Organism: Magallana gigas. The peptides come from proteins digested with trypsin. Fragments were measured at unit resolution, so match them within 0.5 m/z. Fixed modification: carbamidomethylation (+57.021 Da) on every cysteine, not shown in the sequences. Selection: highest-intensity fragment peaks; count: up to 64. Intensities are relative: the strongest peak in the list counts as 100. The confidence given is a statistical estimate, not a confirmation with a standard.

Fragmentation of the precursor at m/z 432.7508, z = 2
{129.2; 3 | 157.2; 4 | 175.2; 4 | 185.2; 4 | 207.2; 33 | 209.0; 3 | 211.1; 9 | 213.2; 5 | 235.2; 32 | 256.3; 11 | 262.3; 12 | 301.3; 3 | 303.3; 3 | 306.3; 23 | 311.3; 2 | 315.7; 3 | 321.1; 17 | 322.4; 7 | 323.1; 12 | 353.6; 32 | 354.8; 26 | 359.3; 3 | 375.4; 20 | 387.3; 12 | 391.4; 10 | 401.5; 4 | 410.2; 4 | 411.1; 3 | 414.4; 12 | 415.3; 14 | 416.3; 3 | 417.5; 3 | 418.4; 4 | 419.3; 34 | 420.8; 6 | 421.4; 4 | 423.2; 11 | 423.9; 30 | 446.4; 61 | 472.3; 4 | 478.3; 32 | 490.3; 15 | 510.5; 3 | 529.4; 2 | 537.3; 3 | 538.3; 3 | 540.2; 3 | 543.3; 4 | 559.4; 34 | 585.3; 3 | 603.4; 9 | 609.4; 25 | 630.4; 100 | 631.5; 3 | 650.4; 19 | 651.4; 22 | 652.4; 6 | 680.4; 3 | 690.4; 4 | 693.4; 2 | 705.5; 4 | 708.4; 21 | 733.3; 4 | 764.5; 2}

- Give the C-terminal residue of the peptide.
  Arginine (R).

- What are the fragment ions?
  175.2	y1 +R
262.3	y2 +S
375.4	y3 +L
446.4	y4 +A
559.4	y5 +I
630.4	y6 +A
235.2	b2 +SF
306.3	b3 +A
419.3	b4 +I
490.3	b5 +A
603.4	b6 +L
690.4	b7 +S
157.2	y1-18
472.3	b5-18
207.2	a2
391.4	a4
423.9	parent-18^2
631.5	y6 13C

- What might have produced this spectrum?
  SFAIALSR
Estimated confidence: firm

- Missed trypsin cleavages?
  Zero.

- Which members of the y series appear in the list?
  y1, y2, y3, y4, y5 and y6.

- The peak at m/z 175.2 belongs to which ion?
  Ion: y1. m/z: 175.2. Corresponds to the last residue (R), charge 1+.

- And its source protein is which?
  CD109 antigen (CGI_10023706, K1QTV1), residues 931 to 938; the same sequence is also encoded elsewhere (other genes: 1).